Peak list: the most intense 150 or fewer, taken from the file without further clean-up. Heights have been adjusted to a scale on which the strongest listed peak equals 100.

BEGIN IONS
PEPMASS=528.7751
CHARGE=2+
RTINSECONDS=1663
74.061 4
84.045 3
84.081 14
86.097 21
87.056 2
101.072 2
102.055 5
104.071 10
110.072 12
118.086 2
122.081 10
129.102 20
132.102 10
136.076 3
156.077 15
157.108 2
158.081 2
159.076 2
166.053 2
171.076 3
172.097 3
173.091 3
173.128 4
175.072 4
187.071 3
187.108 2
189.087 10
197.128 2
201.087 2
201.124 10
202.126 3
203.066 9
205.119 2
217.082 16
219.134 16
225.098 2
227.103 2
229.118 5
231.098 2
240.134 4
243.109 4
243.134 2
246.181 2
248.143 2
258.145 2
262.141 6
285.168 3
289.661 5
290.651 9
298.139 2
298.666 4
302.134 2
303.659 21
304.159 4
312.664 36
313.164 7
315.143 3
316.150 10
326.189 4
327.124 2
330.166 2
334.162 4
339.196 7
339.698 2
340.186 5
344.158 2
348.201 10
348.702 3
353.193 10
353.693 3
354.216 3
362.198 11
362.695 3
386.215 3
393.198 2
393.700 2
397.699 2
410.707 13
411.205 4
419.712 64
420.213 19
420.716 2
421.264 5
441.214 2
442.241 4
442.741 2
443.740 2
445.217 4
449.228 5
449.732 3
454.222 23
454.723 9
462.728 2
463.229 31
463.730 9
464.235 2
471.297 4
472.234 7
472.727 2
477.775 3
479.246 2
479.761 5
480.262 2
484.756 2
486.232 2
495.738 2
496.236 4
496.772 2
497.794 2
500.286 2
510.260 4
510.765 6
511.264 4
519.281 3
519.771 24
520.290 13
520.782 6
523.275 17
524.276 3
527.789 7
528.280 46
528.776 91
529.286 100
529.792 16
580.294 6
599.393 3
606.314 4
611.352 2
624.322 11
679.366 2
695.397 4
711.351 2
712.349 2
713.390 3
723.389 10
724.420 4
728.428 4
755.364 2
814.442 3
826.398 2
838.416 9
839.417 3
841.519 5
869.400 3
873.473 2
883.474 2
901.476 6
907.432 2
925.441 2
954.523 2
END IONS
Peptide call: RQTHTVDSL (high, 99%)
Calculated monoisotopic mass: 1055.5360 Da | Precursor error: -0.3 ppm | Bonds covered: 7 of 8 | Protein: E3 ubiquitin-protein ligase UHRF1 (UHRF1, Q96T88) | Protein positions: 11-19 | Taxon: Homo sapiens
Labelled peaks: y1 132.102, y2 219.134, y3 334.162, b2 285.168, b3 386.215, b4 523.275, b4²⁺ 262.141, b5 624.322, b5²⁺ 312.664, b6 723.389, b6²⁺ 362.198, b7 838.416, b7²⁺ 419.712, b8 925.441, b8²⁺ 463.229, y2-H2O 201.124, y3-H2O 316.150, b5-H2O 606.314, b5-H2O²⁺ 303.659, b6-H2O²⁺ 353.193, b7-H2O²⁺ 410.707, b8-H2O 907.432, b8-H2O²⁺ 454.222, a6 695.397, precursor-H2O²⁺ 519.771, precursor²⁺ 528.776, int. DS-CO 175.072, int. DS 203.066, int. VDS 302.134, imm T 74.061, imm Q-NH3 84.045, imm L/I 86.097, imm Q 101.072, imm H 110.072, y2-H2O iso1 202.126, b5-H2O²⁺ iso1 304.159, b5²⁺ iso1 313.164, b6-H2O²⁺ iso1 353.693, b7-H2O²⁺ iso1 411.205, b7²⁺ iso1 420.213, b7²⁺ iso2 420.716, b8-H2O²⁺ iso1 454.723, b8²⁺ iso1 463.730, b8²⁺ iso2 464.235, b4 iso1 524.276, b7 iso1 839.417
Likely co-fragmented peptide: SELEKPQKV (2+), giving y1 118.086, b2 217.082, y2 246.181, b3 330.166, y4 471.297, y6 728.428, y7 841.519

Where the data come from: Source organism: Homo sapiens. The peptides were analyzed without enzymatic digestion. The measurements used Q Exactive as the mass spectrometer and HCD for fragmentation.